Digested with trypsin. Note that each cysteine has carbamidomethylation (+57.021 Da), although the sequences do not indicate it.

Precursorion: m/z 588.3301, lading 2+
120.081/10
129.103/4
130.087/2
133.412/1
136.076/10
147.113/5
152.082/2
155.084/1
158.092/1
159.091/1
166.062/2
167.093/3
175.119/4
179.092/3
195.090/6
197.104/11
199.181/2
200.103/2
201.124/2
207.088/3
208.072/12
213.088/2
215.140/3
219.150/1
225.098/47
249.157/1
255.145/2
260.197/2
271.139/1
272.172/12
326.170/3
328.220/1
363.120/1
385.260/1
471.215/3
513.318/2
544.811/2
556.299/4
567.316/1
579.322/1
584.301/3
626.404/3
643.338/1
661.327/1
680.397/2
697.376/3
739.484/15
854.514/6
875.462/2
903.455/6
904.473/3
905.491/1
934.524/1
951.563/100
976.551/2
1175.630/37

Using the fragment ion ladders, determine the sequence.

Converting the precursor at m/z 588.3301 (2+) to neutral mass gives 1174.646 Da.

From a start of water plus a proton (19.018), the y ions read from the C-terminal end:
y1 175.119: +156.101 = R
y2 272.172: +97.053 = P
y3 385.260: +113.088 = L/I
y4 513.318: +128.058 = Q
y5 626.404: +113.086 = L/I
y6 739.484: +113.080 = L/I
y7 854.514: +115.030 = D
y8 951.563: +97.049 = P
Last y ion to MH+: 224.09 = a mass that would fit H + S

Take a proton (1.007) as the start and read the b series from the N-terminus:
b2 225.098: +224.091 = a mass that would fit H + S
b ion 904.473: +679.375 = a stretch of undetermined residues
Beyond the last b ion, up to the whole peptide (MH+, less water): 253.17 = a mass that would fit P + R

The steps fix <224.091>PDLLQLPR, where a mass stands for residues that they leave open. Read L as L or I.

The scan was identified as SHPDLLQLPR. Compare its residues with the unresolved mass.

The gap of 224.091 is SH, calculated 224.091.
The peptide's calculated mass is 1174.646 Da.

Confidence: 0.99
Peak annotations:
mz,ion
175.119,y1
272.172,y2
385.260,y3
513.318,y4
626.404,y5
739.484,y6
854.514,y7
951.563,y8
544.811,y9^2
225.098,b2
904.473,b8
158.092,y1-17
255.145,y2-17
934.524,y8-17
207.088,b2-18
197.104,a2
579.322,precursor-18^2
213.088,internal-PD
326.170,internal-PDL
567.316,internal-PDLLQ
680.397,internal-PDLLQL